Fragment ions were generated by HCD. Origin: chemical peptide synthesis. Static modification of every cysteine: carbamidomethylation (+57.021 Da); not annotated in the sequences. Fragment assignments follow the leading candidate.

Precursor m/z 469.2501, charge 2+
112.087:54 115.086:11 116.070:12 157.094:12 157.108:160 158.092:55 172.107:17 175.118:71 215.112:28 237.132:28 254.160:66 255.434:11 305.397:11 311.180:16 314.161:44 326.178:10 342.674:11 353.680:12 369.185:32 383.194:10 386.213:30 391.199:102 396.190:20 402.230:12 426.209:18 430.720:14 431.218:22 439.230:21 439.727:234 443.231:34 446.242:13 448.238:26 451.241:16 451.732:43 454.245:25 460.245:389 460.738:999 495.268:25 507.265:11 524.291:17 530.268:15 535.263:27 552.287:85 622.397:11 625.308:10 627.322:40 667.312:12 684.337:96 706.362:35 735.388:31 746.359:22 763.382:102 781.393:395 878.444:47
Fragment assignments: 175.12 [y1], 386.21 [y4], 443.23 [y5], 530.27 [y6], 627.32 [y7], 314.16 [y7 2+], 684.34 [y8], 342.67 [y8 2+], 781.39 [y9], 391.20 [y9 2+], 254.16 [b2], 311.18 [b3], 495.27 [b5], 552.29 [b6], 706.36 [b8], 353.68 [b8 2+], 763.38 [b9], 157.11 [y1-H2O], 158.09 [y1-NH3], 215.11 [y2-NH3], 369.19 [y4-NH3], 426.21 [y5-NH3], 667.31 [y8-NH3], 237.13 [b2-NH3], 535.26 [b6-NH3], 746.36 [b9-NH3], 524.29 [a6], 735.39 [a9], 460.25 [precursor-H2O 2+], 460.74 [precursor-NH3 2+], 112.09 [imm(R-NH3)]
Top candidate: RPGPSGPGGR
ID confidence: 99%
Also possible: nothing close
Molecular formula: C38H64N16O12
Precursor error: -3.5 ppm
Share of listed intensity explained: 83%
Backbone bonds with an ion: 8 of 9
Observed mass: 936.486 Da
Order not fixed by the main ion series: P7-G8